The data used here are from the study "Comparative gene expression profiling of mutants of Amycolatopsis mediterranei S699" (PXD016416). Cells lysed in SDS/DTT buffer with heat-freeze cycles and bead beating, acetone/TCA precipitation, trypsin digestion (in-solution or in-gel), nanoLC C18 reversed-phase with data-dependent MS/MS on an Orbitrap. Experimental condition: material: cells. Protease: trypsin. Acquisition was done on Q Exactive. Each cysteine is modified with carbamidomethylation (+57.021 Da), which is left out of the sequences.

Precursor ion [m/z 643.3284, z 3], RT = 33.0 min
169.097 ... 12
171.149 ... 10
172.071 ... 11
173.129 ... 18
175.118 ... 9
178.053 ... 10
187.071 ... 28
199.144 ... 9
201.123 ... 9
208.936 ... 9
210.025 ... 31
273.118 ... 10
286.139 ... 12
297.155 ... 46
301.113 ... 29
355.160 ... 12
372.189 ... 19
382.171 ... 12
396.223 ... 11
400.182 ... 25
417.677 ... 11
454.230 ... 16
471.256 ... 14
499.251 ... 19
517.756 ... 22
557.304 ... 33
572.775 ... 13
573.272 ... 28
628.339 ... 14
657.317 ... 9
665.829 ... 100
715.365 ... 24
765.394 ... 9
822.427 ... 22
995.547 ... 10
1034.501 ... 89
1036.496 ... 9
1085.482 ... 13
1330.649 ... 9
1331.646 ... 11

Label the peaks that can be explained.
internal PA at 169.097; internal VV-CO at 171.149; b3 at 172.071; y1 at 175.118; internal GE at 187.071; internal VV at 199.144; a4 at 273.118; internal GEV at 286.139; internal PAQ at 297.155; b4 at 301.113; a5 at 372.189; b5-H2O at 382.171; internal VPAQ at 396.223; b5 at 400.182; a6 at 471.256; b6 at 499.251; y10++ at 517.756; y5 at 557.304; y11-H2O++ at 572.775; y11-NH3++ at 573.272; y6 at 628.339; y13-NH3++ at 657.317; y13++ at 665.829; y14++ at 715.365; y7 at 765.394; y8 at 822.427; y10 at 1034.501; y13 at 1330.649; y13 M+1 at 1331.646

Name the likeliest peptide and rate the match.
#1 GGGEVVVPAQPDGHAPGVER (confidence 99%)

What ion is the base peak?
The peak at m/z 665.829 is y13++: the last 13 residues (PAQPDGHAPGVER), charge 2+.

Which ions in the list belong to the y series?
y1, y5, y6, y7, y8, y10, y13 and y14.

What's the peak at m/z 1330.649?
Assignment for m/z 1330.649: y13, i.e. the last 13 residues (PAQPDGHAPGVER), charge 1+.